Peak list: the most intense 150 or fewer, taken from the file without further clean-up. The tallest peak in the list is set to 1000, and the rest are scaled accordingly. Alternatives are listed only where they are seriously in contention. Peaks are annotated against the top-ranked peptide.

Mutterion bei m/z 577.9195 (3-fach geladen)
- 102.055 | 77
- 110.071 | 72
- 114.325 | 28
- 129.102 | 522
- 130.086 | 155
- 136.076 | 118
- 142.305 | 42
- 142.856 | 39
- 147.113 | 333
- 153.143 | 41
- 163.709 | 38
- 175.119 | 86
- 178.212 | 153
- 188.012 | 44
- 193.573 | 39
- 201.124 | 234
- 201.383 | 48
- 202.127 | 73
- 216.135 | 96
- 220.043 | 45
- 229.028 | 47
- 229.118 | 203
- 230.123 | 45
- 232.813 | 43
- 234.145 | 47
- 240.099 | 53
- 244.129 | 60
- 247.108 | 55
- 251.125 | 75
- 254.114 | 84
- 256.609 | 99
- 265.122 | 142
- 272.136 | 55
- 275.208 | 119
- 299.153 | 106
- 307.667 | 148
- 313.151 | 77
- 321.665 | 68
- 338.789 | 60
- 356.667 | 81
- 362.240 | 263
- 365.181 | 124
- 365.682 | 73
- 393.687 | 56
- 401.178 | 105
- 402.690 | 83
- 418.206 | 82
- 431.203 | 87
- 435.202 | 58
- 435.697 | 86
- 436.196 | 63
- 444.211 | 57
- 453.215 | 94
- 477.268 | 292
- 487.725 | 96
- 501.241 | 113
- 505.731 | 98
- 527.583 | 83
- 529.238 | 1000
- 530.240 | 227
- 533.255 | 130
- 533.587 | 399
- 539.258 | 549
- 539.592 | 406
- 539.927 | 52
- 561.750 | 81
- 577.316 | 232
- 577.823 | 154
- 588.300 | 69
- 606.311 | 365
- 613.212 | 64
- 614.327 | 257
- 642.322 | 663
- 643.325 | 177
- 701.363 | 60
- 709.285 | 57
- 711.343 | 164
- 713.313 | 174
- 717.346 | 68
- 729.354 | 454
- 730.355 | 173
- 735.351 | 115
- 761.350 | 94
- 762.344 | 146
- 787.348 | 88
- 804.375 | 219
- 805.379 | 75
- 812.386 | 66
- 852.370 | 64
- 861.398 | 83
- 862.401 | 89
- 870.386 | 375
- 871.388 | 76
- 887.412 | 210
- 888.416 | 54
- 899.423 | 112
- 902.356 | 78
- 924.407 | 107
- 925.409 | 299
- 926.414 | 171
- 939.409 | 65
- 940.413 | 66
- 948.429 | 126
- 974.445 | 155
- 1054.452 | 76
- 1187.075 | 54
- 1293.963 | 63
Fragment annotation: y1 +K at 147.113, y2 +K at 275.208, y3 +S at 362.240, y4 +N[+0.9840] at 477.268, y5 +E at 606.311, y6 +E at 735.351, y7 +S[+79.9663] at 902.356, b2 +N[+0.9840]R at 272.136, b3 +E at 401.178, b4 +Q at 529.238, b4++ at 265.122, b5 +L at 642.322, b5++ at 321.665, b6 +S at 729.354, b6++ at 365.181, y1-H2O at 129.102, y1-NH3 at 130.086, y5-H2O at 588.300, y6-H2O at 717.346, y7-H3PO4 at 804.375, y7-H3PO4++ at 402.690, y8-H3PO4++ at 453.215, b4-NH3++ at 256.609, b5-NH3++ at 313.151, b6-H2O at 711.343, b6-NH3++ at 356.667, b7-H2O at 812.386, b8-H3PO4 at 899.423, a4 at 501.241, a5 at 614.327, a6 at 701.363, internal LS at 201.124, internal SK at 216.135, imm. E at 102.055, internal LS M+1 at 202.127, b6++ M+1 at 365.682, b4 M+1 at 530.240, b5 M+1 at 643.325, b6 M+1 at 730.355, y7-H3PO4 M+1 at 805.379
Top hit: N[+0.9840]REQLSTS[+79.9663]EEN[+0.9840]SKK, 95%
Modifications: deamidation on N1, phosphorylation on S8 and deamidation on N11; Monoisotopic mass: 1730.7360 Da; Error: +0.4 ppm; Share of listed intensity explained: 51%; Measured neutral mass: 1730.737 Da

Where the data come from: The origin of the sample is Borreliella burgdorferi. Conditions of this sample: run type: fraction series; strain: B31-5A4; extract: total proteome, high pH reversed-phase fractionation; fraction: fraction 3.